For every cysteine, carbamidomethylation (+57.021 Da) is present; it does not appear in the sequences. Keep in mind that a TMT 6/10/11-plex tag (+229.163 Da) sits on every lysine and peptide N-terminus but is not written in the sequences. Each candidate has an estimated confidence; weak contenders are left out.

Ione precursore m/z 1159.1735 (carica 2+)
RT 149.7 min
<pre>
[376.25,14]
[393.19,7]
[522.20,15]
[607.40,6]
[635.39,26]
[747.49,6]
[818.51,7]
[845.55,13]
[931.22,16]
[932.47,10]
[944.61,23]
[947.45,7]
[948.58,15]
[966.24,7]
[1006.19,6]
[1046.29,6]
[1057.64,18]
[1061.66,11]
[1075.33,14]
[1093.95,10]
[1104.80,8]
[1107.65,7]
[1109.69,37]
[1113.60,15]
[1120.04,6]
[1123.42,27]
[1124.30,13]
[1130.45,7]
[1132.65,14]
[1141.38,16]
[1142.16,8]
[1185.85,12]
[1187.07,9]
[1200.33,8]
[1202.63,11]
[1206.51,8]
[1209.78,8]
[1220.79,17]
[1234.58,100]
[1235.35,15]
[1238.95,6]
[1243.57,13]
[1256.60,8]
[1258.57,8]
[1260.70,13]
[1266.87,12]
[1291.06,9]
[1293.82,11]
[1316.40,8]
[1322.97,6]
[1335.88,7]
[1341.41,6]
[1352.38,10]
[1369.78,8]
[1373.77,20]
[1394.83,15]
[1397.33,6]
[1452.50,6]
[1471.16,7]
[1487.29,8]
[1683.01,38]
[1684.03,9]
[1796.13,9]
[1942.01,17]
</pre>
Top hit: YELPLVIQALTNIEDK, probability 99%
Chemical formula: C101[13C]8H179N21[15N]2O31
Precursor error: -0.9 ppm
Intensity explained: 34%
Bond coverage: 10 of 15
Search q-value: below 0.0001
From protein: Sodium-coupled neutral amino acid symporter 2 (SLC38A2, Q96QD8)
Neutral mass: 2316.332 Da
What each peak is: 376.25 is y1 | 393.19 is b1 | 522.20 is b2 | 607.40 is a3 | 635.39 is b3 | 845.55 is b5 | 944.61 is b6 | 948.58 is y6 | 1057.64 is b7 | 1061.66 is y7 | 1132.65 is y8 | 1185.85 is b8 | 1260.70 is y9 | 1369.78 is b10 | 1373.77 is y10 | 1683.01 is y13 | 1684.03 is y13 isotope | 1796.13 is y14 | 1942.01 is b15

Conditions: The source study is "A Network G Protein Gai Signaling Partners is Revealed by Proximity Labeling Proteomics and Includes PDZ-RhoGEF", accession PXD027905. Biological source: Homo sapiens. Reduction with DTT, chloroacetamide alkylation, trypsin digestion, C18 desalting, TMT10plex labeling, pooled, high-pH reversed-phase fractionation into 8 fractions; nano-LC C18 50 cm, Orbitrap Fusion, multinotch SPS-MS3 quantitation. The enzyme used for digestion was trypsin. Fragmentation: CID; instrument: Orbitrap Fusion. Fragments were measured at unit resolution, so match them within 0.5 m/z.